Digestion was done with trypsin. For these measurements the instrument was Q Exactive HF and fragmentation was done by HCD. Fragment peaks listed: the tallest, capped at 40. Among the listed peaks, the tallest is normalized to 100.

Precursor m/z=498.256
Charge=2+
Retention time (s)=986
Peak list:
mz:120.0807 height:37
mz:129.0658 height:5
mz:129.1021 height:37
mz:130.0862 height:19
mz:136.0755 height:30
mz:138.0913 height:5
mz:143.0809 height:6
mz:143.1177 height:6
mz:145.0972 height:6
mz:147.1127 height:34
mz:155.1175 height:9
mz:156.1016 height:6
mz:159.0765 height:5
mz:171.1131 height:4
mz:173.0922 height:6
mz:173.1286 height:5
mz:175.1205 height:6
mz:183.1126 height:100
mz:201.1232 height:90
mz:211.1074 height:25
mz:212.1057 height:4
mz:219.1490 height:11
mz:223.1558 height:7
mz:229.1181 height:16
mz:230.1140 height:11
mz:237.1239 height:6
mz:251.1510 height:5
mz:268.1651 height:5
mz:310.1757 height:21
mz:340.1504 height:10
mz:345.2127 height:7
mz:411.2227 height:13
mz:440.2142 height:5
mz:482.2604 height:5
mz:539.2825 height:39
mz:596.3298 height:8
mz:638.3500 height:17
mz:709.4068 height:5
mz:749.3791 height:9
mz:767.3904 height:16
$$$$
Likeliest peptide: EVEVGATYK
How sure: 0.99
Lower-ranked matches: nothing close
Modifications: none | Elemental formula: C44H70N10O16 | Matched intensity: 62% | Measured neutral mass: 994.497 Da
Matched peaks:
- 201.1232: a2
- 539.2825: y5
- 129.1021: y1-H2O
- 147.1127: y1
- 136.0755: imm. Y
- 211.1074: b2-H2O
- 310.1757: y2
- 130.0862: y1-NH3
- 638.3500: y6
- 229.1181: b2
- 767.3904: y7
- 411.2227: y3
- 230.1140: int. GAT
- 340.1504: b3-H2O
- 749.3791: y7-H2O
- 173.0922: int. AT
- 145.0972: int. AT-CO
- 129.0658: int. GA
- 482.2604: y4